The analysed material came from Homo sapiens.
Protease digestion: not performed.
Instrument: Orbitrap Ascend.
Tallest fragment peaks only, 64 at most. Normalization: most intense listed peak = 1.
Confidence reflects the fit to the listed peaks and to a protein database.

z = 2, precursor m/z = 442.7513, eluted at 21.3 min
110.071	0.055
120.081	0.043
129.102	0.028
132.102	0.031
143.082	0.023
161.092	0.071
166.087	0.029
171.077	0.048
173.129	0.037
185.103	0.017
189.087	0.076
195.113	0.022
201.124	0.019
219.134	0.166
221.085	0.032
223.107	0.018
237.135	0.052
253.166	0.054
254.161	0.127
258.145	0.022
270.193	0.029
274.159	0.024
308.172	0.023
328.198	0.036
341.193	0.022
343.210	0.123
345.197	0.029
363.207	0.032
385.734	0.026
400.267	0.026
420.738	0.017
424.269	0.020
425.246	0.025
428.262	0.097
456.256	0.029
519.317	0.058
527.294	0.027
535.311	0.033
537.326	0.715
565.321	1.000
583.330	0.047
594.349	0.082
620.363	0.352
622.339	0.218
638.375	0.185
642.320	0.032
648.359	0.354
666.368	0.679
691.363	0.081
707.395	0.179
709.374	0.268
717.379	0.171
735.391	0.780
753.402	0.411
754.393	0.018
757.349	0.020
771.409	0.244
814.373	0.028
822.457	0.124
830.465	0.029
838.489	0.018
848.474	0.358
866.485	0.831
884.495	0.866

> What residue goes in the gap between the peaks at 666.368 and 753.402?
With a residue mass of 87.032, serine (S) matches the gap of 87.034.

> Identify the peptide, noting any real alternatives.
LRASHTSL
Confidence: 99%

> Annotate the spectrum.
110.071 [imm(H)]; 132.102 [y1+]; 161.092 [internal TS-CO]; 171.077 [internal TS-H2O]; 189.087 [internal TS]; 201.124 [y2-H2O+]; 219.134 [y2+]; 253.166 [b2-NH3+]; 270.193 [b2+]; 274.159 [b5-H2O++]; 400.267 [a4+]; 428.262 [b4+]; 537.326 [a5+]; 565.321 [b5+]; 638.375 [a6+]; 648.359 [b6-H2O+]; 666.368 [b6+]; 735.391 [b7-H2O+]; 753.402 [b7+]; 771.409 [y7+]; 884.495 [p+]